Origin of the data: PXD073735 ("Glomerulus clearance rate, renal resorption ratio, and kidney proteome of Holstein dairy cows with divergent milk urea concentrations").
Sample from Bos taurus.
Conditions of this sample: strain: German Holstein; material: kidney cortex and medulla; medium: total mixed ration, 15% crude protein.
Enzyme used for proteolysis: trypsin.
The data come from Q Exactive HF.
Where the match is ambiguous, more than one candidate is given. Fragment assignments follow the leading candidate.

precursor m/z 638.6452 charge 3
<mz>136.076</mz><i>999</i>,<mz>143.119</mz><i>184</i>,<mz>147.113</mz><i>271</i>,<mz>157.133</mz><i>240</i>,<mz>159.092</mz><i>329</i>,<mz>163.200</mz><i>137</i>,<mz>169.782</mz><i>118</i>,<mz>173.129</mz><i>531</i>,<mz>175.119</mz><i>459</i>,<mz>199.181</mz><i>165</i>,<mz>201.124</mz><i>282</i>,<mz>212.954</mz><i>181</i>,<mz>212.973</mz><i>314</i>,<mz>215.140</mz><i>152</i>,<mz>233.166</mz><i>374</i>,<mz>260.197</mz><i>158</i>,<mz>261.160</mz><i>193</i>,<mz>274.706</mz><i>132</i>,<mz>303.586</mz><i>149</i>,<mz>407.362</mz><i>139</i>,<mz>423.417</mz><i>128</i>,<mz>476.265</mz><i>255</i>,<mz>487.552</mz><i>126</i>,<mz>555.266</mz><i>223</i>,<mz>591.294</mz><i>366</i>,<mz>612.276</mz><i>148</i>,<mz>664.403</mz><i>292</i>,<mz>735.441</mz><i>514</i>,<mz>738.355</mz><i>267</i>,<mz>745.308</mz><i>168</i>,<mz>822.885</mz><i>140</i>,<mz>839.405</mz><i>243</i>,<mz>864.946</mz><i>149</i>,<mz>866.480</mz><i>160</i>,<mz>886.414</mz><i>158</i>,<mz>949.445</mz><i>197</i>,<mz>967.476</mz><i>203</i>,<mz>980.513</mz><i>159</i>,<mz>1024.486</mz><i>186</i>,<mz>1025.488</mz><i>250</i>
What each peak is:
- 175.119: y1
- 476.265: y4
- 591.294: y5
- 738.355: y6
- 839.405: y7
- 967.476: y9
- 1024.486: y10
- 261.160: b2
- 949.445: y9-H2O
- 233.166: a2
- 159.092: W immonium
Interpretation: LFSIENWGGATFDVAMR
Estimated confidence: 99%
Mods: none
Precursor mass error: -0.2 ppm
Matched intensity: 31%
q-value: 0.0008
Species: Bos taurus